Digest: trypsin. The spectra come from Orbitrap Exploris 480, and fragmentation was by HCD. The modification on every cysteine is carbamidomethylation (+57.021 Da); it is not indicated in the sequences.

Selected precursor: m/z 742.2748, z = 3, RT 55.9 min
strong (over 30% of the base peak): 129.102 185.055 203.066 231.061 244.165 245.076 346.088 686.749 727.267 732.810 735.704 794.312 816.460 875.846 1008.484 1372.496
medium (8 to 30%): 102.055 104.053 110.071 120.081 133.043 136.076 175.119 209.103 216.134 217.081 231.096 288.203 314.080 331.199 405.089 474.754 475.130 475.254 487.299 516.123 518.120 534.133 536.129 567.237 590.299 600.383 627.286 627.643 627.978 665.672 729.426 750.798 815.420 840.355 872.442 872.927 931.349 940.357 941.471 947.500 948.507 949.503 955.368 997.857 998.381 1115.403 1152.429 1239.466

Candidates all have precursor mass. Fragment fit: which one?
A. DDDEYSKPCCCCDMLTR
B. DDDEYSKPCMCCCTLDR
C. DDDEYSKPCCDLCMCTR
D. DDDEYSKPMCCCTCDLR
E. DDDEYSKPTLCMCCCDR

Answer: C

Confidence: 99%
What each peak is: y1 175.12, y4 567.24, y5 727.27, y6 840.36, y8 1115.40, y10 1372.50, y10++ 686.75, y11++ 750.80, y12++ 794.31, y13++ 875.85, y14++ 940.36, b2 231.06, b3 346.09, b4 475.13, a2 203.07, E immonium 102.06, M immonium 104.05, C(cam) immonium 133.04, Y immonium 136.08